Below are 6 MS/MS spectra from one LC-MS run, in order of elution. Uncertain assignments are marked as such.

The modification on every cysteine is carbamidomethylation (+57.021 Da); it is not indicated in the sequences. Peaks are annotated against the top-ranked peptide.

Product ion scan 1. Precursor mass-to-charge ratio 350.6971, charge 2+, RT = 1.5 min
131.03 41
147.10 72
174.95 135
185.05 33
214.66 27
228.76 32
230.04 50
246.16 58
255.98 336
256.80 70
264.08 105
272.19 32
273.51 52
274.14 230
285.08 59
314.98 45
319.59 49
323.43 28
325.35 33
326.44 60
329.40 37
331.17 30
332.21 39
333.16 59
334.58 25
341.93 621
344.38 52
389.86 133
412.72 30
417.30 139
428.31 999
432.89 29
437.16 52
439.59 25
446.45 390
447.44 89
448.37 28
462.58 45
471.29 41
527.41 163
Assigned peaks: -
Peptide: no reliable match

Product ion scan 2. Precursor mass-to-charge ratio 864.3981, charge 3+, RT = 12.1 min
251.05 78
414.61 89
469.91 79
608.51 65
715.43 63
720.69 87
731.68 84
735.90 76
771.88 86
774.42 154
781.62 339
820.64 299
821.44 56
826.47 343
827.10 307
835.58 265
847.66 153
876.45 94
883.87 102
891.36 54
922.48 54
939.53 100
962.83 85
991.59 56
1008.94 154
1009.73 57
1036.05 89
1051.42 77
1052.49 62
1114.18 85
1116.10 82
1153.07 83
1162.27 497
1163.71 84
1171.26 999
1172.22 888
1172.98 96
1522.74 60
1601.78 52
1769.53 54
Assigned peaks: y(16) 2+ = 835.58, y(22) 2+ = 1171.26, y(23) 3+ +H = 827.10, b(2) +LH = 251.05, b(8) = 922.48, b(17) 2+ = 939.53, b(19) 2+ +HS = 1051.42, b(20) 3+ +G = 720.69, y(16)-H2O 2+ = 826.47, y(17)-H2O 2+ = 883.87, y(22)-H2O 2+ = 1162.27
Peptide: LHPESKDDKHGGYENAVHSGALDD
P(correct): 0.60

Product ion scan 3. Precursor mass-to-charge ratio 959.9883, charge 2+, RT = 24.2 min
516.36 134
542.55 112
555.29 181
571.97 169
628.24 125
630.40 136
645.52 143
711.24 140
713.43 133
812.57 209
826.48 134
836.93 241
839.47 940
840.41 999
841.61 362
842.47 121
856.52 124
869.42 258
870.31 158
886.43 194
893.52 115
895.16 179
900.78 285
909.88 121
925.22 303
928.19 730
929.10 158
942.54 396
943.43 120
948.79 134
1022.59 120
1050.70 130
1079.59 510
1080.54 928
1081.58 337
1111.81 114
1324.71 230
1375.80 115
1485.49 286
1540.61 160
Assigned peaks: y(9) = 869.42, y(11) +PI = 1079.59, y(16) = 1540.61, y(17) 2+ +H = 839.47, b(8) = 840.41, b(10) +PI = 1050.70, a(5) = 555.29, a(8) = 812.57, a(10) = 1022.59, b(8) isotope = 841.61, y(9) isotope = 870.31
Peptide: IQHGFSGIPITATGTM[+15.9949]GSK
P(correct): 0.60

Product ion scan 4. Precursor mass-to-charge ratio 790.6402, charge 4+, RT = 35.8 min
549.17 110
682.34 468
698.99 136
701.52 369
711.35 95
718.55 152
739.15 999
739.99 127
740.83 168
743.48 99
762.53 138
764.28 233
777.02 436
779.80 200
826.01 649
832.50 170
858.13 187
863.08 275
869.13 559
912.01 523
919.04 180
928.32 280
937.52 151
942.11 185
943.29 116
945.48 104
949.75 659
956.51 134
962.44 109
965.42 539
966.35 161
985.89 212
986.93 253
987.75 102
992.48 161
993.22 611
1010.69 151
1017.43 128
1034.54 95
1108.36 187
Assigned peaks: -
Peptide: not identified

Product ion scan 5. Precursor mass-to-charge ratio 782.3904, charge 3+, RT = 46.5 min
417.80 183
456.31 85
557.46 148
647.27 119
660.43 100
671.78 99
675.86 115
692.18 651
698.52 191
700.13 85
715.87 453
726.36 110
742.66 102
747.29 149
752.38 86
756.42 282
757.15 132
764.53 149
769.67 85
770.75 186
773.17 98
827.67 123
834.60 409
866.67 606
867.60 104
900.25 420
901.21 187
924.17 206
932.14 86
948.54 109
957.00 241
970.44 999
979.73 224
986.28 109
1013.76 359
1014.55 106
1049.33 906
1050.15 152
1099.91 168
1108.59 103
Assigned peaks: y(8) = 834.60, y(8) 2+ = 417.80, y(12) 2+ = 671.78, y(17) 2+ = 970.44, y(17) 3+ = 647.27, y(18) 2+ +S = 1013.76, y(19) 2+ +A = 1049.33, y(20) 2+ +T = 1099.91, b(13) 2+ = 756.42, b(17)-H2O 2+ = 948.54
Peptide: FTASPLEEERFGFPAFSGISR
P(correct): 0.90
Modifications: none
Bonds covered: 6 of 20
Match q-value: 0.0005
Taxon: Rattus norvegicus

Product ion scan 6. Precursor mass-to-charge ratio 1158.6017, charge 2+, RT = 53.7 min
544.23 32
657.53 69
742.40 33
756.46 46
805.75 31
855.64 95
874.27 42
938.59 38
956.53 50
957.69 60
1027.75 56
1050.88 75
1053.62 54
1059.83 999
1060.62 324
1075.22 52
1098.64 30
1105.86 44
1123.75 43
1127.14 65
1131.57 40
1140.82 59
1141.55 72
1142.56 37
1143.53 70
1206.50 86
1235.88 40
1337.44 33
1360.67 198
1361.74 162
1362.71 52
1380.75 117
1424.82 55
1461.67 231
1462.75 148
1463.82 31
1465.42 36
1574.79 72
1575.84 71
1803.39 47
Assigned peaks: y(12) = 1360.67, y(13) +T = 1461.67, y(14) +I = 1574.79, y(19) 2+ = 1059.83, b(7) = 742.40, b(8) +I = 855.64, b(9) +T = 956.53, b(10) +P = 1053.62, y(10)-H2O = 1131.57, b(9)-H2O = 938.59, b(13)-H2O = 1424.82, y(12) isotope = 1361.74, y(13) isotope = 1462.75, y(14) isotope = 1575.84
Peptide: VVPM[+15.9949]ADIITPNQFEAELLSGR
P(correct): 0.90
Modifications: oxidation on M4
Bonds covered: 5 of 20
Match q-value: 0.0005

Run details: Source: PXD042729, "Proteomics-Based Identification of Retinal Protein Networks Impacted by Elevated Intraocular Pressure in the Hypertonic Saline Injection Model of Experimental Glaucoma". Origin (species): Rattus norvegicus. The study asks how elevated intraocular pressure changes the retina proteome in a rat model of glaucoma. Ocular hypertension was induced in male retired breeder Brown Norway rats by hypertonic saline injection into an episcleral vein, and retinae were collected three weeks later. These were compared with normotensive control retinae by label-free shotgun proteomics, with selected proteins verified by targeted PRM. Cleavage enzyme: trypsin. The measurements were made on LTQ Orbitrap Velos. Fragment masses are of low resolution, good to about 0.5 m/z.